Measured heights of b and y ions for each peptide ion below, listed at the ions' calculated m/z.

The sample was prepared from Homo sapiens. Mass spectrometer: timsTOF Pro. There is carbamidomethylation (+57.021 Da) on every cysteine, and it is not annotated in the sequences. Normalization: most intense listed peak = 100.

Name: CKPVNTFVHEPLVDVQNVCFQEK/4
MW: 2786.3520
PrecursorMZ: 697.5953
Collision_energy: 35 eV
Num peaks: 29
276.155 25 y2+
289.133 25 b2+
386.186 31 b3+
404.214 37 y3+
485.254 28 b4+
542.274 42 b9++
551.282 25 y4+
576.279 31 y9++
599.297 39 b5+
606.795 66 b10++
655.322 38 b11++
700.345 17 b6+
711.313 100 y5+
711.864 69 b12++
761.398 32 b13++
788.395 21 y13++
810.381 38 y6+
818.911 91 b14++
847.413 16 b7+
868.445 39 b15++
924.424 95 y7+
932.475 27 b16++
946.482 40 b8+
989.496 33 b17++
1052.483 15 y8+
1083.540 36 b9+
1119.046 30 b19++
1151.551 3 y9+
1212.583 17 b10+

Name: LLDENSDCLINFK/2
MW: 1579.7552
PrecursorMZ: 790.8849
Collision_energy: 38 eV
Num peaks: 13
294.181 80 y2+
342.202 100 b3+
408.224 70 y3+
471.245 60 b4+
634.392 65 y5+
794.423 55 y6+
909.450 45 y7+
947.378 41 b8+
996.482 54 y8+
1060.462 38 b9+
1110.525 52 y9+
1173.546 69 b10+
1354.594 56 y11+

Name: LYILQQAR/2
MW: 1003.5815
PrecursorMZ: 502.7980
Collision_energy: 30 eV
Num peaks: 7
277.155 16 b2+
374.215 15 y3+
390.239 15 b3+
502.273 14 y4+
615.357 78 y5+
728.441 100 y6+
891.505 19 y7+

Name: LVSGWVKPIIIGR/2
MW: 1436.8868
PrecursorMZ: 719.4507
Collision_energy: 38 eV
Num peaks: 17
232.140 36 y2+
345.224 46 y3+
357.213 44 b4+
458.309 30 y4+
543.293 72 b5+
571.393 58 y5+
642.361 74 b6+
668.445 41 y6+
770.456 4 b7+
796.540 93 y7+
895.609 100 y8+
980.593 10 b9+
1081.688 48 y9+
1093.677 19 b10+
1138.709 38 y10+
1225.742 86 y11+
1263.782 13 b12+

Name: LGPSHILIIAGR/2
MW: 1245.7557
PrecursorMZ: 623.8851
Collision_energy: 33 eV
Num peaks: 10
303.178 74 y3+
492.257 79 b5+
529.346 63 y5+
605.341 89 b6+
642.430 100 y6+
718.425 47 b7+
755.514 31 y7+
892.573 54 y8+
979.605 38 y9+
1072.651 11 b11+